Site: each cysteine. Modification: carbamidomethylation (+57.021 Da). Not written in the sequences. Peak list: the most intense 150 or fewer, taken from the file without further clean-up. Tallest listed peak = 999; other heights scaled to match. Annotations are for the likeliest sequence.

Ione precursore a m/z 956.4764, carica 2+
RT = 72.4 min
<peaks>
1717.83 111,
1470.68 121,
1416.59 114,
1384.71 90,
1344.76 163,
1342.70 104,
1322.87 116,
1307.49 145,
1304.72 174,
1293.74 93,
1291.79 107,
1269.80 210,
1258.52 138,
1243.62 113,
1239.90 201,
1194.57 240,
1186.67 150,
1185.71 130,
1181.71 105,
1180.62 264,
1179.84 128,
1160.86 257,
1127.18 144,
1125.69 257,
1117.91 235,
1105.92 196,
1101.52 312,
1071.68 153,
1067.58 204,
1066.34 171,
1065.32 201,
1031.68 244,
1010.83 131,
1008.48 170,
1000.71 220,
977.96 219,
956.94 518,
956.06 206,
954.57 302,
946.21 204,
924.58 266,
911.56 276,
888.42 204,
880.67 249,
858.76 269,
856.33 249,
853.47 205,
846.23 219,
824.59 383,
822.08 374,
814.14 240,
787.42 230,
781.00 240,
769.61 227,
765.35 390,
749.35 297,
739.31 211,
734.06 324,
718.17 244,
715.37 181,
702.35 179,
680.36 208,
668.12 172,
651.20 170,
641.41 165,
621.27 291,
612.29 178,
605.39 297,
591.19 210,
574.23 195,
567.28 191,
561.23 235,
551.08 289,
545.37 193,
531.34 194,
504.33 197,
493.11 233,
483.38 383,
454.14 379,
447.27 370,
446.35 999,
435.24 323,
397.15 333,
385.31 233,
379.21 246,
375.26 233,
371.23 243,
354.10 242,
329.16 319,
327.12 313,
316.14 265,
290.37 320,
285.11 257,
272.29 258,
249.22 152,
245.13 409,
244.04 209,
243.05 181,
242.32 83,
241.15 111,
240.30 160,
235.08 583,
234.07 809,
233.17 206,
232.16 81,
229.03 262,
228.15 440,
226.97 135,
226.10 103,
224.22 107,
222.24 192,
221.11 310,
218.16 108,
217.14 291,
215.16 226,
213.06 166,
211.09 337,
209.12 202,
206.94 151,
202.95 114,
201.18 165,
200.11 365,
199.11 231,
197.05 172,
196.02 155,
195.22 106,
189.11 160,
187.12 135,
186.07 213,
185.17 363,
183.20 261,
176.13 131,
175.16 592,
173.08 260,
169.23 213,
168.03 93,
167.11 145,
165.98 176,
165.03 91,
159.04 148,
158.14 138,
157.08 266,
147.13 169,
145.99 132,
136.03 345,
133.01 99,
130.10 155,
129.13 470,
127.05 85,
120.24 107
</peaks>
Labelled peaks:
157.08 y(1)-H2O
159.04 imm(W)
173.08 a(2)
175.16 y(1)
183.20 b(2)-H2O
435.24 b(4)
561.23 y(4)
605.39 b(6)
787.42 y(6)
1125.69 b(10)
1194.57 y(9)
1307.49 y(10)
Potential peptides:
#1 SLPHAVLM[+15.9949]M[+15.9949]IPEAWER	90%
Mods: oxidation on M8 and oxidation on M9
Formula: C85H134N22O24S2
Error: -0.0 ppm
Intensity explained: 10%
Bond coverage: 6 of 15
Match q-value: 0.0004
Neutral mass: 1910.938 Da
Residues whose order the peaks leave open: S1-H4, A5-V6, M8-I10, P11-E12, A13-E15

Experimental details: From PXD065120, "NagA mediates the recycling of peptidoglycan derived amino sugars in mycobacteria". The sample under study is from Mycolicibacterium smegmatis. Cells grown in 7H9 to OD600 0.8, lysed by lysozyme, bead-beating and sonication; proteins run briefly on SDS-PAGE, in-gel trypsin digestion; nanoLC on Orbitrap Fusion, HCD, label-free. Recorded for this sample: material: whole cells; medium: Middlebrook 7H9; time: mid-exponential phase (OD600 0.8); genotype: nagA deletion mutant. The peptides result from digestion with trypsin. Run on Orbitrap Fusion. Expect fragment mass errors of up to 0.5 m/z.